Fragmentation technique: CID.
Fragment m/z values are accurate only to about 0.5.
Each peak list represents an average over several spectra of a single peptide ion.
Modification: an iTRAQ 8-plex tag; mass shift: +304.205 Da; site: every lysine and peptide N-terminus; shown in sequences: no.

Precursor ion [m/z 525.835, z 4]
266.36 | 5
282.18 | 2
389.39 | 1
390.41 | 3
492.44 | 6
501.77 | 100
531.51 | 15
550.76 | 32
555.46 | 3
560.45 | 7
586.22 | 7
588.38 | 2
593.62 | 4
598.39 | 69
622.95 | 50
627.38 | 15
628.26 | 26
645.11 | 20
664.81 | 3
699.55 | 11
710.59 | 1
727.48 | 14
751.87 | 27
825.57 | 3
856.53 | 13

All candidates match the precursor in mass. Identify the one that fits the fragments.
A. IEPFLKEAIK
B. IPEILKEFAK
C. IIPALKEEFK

The answer is C.

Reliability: 99%
Labelled peaks: 266.36 b(2) 2+ | 390.41 a(1) | 531.51 b(2) | 598.39 y(2) | 622.95 b(6) 2+ | 645.11 y(5) 2+ | 699.55 b(4) | 727.48 y(3) | 751.87 b(8) 2+ | 825.57 b(9) 2+ | 856.53 y(4)